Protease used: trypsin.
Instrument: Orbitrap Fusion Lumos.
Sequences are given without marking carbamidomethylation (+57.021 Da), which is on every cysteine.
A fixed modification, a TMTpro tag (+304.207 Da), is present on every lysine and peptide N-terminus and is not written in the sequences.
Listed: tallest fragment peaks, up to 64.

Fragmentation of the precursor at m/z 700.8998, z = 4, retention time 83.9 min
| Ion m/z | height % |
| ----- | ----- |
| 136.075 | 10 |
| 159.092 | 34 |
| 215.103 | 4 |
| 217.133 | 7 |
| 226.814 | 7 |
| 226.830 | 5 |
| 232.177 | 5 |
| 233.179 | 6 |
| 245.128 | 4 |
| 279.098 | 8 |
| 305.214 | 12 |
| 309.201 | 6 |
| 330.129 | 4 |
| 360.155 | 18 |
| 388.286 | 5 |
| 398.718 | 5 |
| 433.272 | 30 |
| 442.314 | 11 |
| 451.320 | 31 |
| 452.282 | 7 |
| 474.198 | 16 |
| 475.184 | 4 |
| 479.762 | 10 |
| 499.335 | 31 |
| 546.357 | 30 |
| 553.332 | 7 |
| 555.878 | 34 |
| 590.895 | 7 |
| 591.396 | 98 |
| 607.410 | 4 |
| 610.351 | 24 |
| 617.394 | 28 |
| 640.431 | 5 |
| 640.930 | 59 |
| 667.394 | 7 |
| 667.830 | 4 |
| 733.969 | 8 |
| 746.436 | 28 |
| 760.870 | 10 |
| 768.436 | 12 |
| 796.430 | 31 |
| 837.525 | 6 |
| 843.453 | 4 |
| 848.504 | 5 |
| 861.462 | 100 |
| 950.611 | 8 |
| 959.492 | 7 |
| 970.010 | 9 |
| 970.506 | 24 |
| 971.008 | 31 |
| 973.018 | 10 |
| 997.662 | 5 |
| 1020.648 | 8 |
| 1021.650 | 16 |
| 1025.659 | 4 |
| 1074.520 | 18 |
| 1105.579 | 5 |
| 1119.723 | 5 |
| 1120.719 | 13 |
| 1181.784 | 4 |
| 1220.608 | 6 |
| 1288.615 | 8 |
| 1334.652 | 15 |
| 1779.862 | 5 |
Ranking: {"QLAEDPFN[Deamidated]NWVALNKK": "65%", "QLAEDPFNN[Deamidated]WVALNKK": "30%"}
Peak annotations for the leading candidate:
* 159.092 = Imm-W
* 217.133 = int PF-CO
* 245.128 = int PF
* 305.214 = cleaved tag
* 360.155 = int DPF
* 433.272 = b1
* 442.314 = y2 2+
* 451.320 = y1
* 474.198 = int PFN[Deamidated]N
* 475.184 = int DPFN[Deamidated]
* 499.335 = y3 2+
* 546.357 = b2
* 555.878 = y4 2+
* 591.396 = y5 2+
* 617.394 = b3
* 640.930 = y6 2+
* 733.969 = y7 2+
* 746.436 = b4
* 843.453 = b5-H2O
* 848.504 = y9 2+
* 861.462 = b5
* 997.662 = y3
* 1105.579 = b7
* 1181.784 = y5
* 1220.608 = b8
* 1334.652 = b9